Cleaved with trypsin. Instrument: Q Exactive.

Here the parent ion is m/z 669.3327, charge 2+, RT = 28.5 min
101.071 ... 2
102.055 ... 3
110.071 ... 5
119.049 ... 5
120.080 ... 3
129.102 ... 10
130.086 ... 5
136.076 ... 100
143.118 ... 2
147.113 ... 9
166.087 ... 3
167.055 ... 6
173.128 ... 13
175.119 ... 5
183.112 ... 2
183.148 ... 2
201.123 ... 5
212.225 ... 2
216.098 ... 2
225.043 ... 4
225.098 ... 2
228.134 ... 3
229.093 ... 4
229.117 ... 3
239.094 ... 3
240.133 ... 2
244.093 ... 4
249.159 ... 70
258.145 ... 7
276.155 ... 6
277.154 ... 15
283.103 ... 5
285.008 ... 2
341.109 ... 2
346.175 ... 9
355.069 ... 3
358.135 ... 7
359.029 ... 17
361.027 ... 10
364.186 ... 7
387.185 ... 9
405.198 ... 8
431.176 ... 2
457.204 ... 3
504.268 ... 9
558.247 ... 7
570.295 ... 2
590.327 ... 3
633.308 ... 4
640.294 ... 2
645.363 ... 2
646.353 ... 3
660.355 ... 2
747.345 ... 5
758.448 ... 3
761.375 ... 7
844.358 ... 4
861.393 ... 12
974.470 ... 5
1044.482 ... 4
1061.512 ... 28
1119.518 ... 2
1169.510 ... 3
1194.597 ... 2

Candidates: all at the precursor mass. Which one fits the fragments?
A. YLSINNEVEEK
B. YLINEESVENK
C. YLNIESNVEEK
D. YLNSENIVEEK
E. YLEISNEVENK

A, YLSINNEVEEK.

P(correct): 0.99
Interpreted peaks: y1 = 147.113; y2 = 276.155; y3 = 405.198; y4 = 504.268; y5 = 633.308; y6 = 747.345; y7 = 861.393; y8 = 974.470; y9 = 1061.512; b2 = 277.154; b3 = 364.186; y1-H2O = 129.102; y1-NH3 = 130.086; y2-H2O = 258.145; y3-H2O = 387.185; b3-H2O = 346.175; a2 = 249.159; internal LS-CO = 173.128; internal LS-H2O = 183.112; internal LS = 201.123; internal NE-CO = 216.098; internal IN = 228.134; internal NN = 229.093; internal EV = 229.117; internal NE = 244.093; internal NNE = 358.135; internal NNEV = 457.204; imm E = 102.055; imm Y = 136.076